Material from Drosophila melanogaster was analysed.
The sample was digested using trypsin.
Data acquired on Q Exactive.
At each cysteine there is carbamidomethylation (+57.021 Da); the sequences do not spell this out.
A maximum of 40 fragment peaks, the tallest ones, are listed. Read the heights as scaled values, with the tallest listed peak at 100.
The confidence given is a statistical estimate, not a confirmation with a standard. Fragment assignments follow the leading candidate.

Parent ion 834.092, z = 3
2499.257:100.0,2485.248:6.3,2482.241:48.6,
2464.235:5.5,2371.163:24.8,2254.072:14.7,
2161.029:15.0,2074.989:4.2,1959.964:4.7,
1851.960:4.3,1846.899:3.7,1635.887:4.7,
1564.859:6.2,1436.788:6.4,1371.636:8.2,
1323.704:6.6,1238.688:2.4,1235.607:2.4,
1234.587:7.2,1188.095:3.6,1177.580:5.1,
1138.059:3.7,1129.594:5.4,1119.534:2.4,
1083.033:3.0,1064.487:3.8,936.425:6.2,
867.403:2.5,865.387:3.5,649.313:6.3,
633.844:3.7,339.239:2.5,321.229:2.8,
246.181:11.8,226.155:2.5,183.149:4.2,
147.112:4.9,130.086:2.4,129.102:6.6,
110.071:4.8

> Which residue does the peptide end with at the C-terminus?
Lysine, written K.

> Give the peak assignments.
147.11,y1
246.18,y2
649.31,y7
865.39,y9
936.43,y10
1064.49,y11
1177.58,y12
1234.59,y13
1371.64,y14
867.40,y17²⁺
1846.90,y18
1959.96,y19
2074.99,y20
1138.06,y22²⁺
226.16,b2
339.24,b3
633.84,b11²⁺
1323.70,b12
1436.79,b13
1564.86,b14
1635.89,b15
1851.96,b17
129.10,y1-H2O
130.09,y1-NH3
321.23,b3-H2O
1119.53,b22-NH3²⁺
110.07,imm H

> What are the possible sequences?
KPISDILSQFHGLQATDSGSGDVK
Confidence: confident

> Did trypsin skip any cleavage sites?
Missed cleavages: none.

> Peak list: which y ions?
y1, y2, y7, y9, y10, y11, y12, y13, y14, y17, y18, y19, y20 and y22.

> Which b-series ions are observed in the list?
b2, b3, b11, b12, b13, b14, b15 and b17.